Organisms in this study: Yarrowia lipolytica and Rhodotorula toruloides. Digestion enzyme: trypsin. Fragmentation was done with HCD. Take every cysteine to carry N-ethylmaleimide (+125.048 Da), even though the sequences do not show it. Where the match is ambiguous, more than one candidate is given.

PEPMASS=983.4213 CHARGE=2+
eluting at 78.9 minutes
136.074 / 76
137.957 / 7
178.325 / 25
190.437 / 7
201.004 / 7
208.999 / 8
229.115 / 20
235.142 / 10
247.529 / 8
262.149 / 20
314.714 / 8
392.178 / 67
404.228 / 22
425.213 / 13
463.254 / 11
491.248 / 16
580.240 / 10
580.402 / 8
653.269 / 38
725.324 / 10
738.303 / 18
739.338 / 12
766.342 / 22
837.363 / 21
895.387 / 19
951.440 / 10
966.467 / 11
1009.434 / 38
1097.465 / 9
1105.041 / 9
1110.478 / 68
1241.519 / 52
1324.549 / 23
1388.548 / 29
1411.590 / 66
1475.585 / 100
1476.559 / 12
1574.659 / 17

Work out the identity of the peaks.
| m/z | ion |
|---|---|
| 262.15 | y2 |
| 425.21 | y3 |
| 653.27 | y4 |
| 766.34 | y5 |
| 895.39 | y6 |
| 1009.43 | y7 |
| 1110.48 | y8 |
| 1241.52 | y9 |
| 1388.55 | y10 |
| 1475.59 | y11 |
| 738.30 | y11^2 |
| 1574.66 | y12 |
| 229.12 | b2 |
| 392.18 | b3 |
| 491.25 | b4 |
| 725.32 | b6 |
| 1324.55 | y10-CH4SO |
| 1411.59 | y11-CH4SO |
| 463.25 | a4 |
| 136.07 | Imm-Y |

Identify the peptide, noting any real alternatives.
  LDYVSM[+15.9949]MTNELCYSR (0.98)

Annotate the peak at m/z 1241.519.
m/z 1241.519 represents y9, namely the last 9 residues (MTNELCYSR), charge 1+.

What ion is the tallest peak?
The peak at m/z 1475.585 comes from y11, that is, the last 11 residues (SMMTNELCYSR), charge 1+.

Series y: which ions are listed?
y2, y3, y4, y5, y6, y7, y8, y9, y10, y11 and y12.